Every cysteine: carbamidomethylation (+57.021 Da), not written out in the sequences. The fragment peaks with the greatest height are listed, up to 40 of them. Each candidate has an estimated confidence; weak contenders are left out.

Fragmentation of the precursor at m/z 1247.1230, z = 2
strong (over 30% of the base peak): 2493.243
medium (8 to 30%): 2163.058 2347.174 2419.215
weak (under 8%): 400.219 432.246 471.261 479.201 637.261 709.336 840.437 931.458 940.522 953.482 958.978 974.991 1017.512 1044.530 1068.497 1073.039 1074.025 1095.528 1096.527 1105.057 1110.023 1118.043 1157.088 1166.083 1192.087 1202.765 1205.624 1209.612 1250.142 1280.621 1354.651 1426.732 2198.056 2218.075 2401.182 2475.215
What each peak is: 432.25 (y(5)) | 953.48 (y(9)) | 1068.50 (y(10)) | 2163.06 (b(20)) | 2347.17 (b(22)) | 1209.61 (b(23)(2+)) | 2401.18 (b(23)-NH3) | 2493.24 (parent) | 400.22 (int NTAL)
ID: TTVTNFGLAHVANVDPFYNTALAG
Confidence in the match: fairly high, 90%
Also possible: none close
Modifications: none
Molecular formula: C113H169N29O35
Theoretical neutral mass: 2492.2336 Da
Share of listed intensity explained: 63%
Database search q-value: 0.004
Order not fixed by the main ion series: T1-V14, P16-N19, A21-L22

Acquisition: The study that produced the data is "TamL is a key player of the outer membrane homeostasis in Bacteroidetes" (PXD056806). organism=Flavobacterium johnsoniae. Sample details: medium: CYE medium. Digested with trypsin. Acquisition was done on timsTOF Pro.